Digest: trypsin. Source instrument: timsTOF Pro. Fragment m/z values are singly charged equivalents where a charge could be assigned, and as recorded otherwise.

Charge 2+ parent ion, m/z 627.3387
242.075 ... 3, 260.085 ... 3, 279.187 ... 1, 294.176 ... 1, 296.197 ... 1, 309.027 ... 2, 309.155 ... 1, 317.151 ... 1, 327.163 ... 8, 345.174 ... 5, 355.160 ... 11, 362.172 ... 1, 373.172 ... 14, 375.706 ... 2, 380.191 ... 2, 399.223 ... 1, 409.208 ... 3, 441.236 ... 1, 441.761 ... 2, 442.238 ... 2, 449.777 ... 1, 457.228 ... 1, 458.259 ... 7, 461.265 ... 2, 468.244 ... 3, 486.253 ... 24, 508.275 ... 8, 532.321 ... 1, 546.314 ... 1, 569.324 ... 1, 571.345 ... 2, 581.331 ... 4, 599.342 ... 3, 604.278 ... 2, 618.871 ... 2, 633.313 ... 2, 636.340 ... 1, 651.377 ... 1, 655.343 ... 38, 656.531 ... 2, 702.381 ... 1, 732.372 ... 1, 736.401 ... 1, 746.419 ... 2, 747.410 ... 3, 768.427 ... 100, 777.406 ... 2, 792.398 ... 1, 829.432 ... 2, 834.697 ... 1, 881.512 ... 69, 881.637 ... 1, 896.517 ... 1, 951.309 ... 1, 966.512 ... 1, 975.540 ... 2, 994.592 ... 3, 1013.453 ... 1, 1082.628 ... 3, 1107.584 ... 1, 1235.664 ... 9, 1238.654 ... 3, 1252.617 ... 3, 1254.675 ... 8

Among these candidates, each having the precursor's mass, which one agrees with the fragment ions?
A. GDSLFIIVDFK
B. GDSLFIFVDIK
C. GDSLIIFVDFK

Option C. b and y ions matched to peaks: 10 for A, 6 for B and 13 for C.

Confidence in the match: 99%
Peak labels: 242.075: b3-18, 260.085: b3, 294.176: y2, 345.174: a4, 355.160: b4-18, 362.172: FVD internal, 373.172: b4, 375.706: y6-18^2, 409.208: y3, 458.259: a5, 468.244: b5-18, 486.253: b5, 508.275: y4, 532.321: y9-18^2, 571.345: a6, 581.331: b6-18, 599.342: b6, 655.343: y5, 746.419: b7, 768.427: y6, 881.512: y7, 994.592: y8, 1107.584: b10